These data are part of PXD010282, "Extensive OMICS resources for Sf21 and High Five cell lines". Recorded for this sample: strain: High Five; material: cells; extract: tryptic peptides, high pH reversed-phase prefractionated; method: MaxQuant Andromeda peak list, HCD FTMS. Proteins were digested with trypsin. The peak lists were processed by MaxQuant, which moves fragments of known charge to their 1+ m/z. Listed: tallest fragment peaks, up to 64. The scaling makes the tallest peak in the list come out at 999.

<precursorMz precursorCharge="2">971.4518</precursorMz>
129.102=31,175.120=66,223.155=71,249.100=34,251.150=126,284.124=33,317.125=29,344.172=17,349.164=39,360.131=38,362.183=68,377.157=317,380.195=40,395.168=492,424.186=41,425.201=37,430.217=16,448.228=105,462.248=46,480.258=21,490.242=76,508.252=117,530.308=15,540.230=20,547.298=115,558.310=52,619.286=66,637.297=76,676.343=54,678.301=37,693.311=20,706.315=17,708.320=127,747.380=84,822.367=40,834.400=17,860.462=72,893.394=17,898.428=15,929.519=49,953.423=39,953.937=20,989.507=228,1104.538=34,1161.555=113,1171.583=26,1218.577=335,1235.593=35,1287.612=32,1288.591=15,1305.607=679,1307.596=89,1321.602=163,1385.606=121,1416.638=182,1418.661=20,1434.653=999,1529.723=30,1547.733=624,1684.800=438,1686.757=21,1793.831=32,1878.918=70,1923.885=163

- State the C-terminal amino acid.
  The residue is arginine (R).

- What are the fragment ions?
  y13 1434.653 | y12 1305.607 | y14 1547.733 | b3 395.168 | y15 1684.800 | y11 1218.577 | b3-H2O 377.157 | y8 989.507 | y13-H2O 1416.638 | internal-HL 251.150 | b4 508.252 | y4 547.298 | y10 1161.555 | y3 448.228 | y6 747.380 | b5 637.297 | b4-H2O 490.242 | y7 860.462 | internal-HL-CO 223.155 | internal-HLE-H2O 362.183 | y1 175.120 | b5-H2O 619.286 | y5 676.343 | internal-HLE 380.195 | y9 1104.538 | y12-H2O 1287.612 | y14-H2O 1529.723 | a4 480.258 | b6-H2O 706.315 | y2-NH3 344.172 | y3-H2O 430.217 | y16-NH3^2 898.428 | y12-NH3 1288.591

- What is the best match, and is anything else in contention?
  EQHLESGGDELAEVSWR 0.99